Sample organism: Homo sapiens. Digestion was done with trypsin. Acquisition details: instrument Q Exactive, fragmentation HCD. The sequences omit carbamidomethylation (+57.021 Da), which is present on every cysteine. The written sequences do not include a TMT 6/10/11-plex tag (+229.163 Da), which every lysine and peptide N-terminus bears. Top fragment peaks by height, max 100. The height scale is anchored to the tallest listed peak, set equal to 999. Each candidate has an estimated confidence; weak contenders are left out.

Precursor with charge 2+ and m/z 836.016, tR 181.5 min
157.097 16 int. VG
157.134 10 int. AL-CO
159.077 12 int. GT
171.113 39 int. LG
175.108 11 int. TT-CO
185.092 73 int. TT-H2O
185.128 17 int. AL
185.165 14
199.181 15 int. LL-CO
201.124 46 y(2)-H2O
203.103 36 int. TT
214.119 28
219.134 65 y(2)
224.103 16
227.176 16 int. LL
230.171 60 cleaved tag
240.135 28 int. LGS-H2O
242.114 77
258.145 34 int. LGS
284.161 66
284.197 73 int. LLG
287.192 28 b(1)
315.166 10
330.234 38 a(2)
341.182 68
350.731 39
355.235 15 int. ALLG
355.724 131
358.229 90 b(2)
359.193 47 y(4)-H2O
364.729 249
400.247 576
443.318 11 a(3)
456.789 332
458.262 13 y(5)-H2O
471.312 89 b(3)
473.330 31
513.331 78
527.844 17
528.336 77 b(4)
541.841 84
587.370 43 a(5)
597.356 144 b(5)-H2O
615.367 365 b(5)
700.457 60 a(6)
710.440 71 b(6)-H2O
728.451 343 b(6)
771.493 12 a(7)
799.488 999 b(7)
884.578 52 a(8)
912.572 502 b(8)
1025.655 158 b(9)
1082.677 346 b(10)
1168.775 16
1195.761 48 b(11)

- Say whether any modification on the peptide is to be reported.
  No, none.

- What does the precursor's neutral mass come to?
  Result 1670.017 Da; calc: (m/z − 1.00728) × 2.

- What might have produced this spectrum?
  GALGSIALLGLVGTTV, probability 99%